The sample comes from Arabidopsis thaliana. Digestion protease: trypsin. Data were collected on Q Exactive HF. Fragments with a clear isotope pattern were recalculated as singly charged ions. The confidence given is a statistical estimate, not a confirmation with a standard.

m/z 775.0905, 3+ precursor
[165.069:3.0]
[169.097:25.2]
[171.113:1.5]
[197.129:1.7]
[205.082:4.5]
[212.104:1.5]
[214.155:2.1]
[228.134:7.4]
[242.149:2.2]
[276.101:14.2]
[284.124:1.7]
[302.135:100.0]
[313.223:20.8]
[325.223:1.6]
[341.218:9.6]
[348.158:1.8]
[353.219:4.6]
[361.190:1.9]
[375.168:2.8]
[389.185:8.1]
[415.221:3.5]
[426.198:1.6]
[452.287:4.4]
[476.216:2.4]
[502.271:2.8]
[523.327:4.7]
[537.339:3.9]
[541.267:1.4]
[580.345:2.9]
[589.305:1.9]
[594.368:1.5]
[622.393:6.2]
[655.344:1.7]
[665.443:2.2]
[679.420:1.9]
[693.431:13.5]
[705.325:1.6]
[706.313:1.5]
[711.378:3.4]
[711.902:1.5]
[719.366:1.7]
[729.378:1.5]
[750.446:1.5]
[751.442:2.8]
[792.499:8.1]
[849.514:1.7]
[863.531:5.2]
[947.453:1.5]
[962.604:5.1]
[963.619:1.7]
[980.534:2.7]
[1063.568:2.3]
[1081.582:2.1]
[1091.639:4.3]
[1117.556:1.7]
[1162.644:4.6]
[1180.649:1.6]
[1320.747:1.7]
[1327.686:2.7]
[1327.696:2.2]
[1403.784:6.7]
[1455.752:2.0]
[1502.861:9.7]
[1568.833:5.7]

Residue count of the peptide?
23 residues.

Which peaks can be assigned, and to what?
  169.10 int. PA
  171.11 b2
  197.13 int. PV
  205.08 y2
  214.16 int. QI-CO
  228.13 b3
  242.15 int. QI
  276.10 int. M[+15.9949]Q
  284.12 y3-H2O
  302.14 y3
  313.22 a4
  341.22 b4
  348.16 int. TVM[+15.9949]
  353.22 int. PVGV
  375.17 int. VM[+15.9949]Q
  389.19 int. M[+15.9949]QI
  415.22 y4
  452.29 int. QIIP
  476.22 int. QTVM[+15.9949]
  502.27 int. M[+15.9949]QII
  523.33 int. PVGVVA
  537.34 b6
  693.43 b8
  792.50 b9
  863.53 b10
  962.60 b11
  1091.64 b12
  1320.75 b14
  1403.78 b15-H2O
  1502.86 b16-H2O

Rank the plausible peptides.
LGGIPVGVVAVETQTVM[+15.9949]QIIPAD
Confidence: 0.99
Other contenders: none found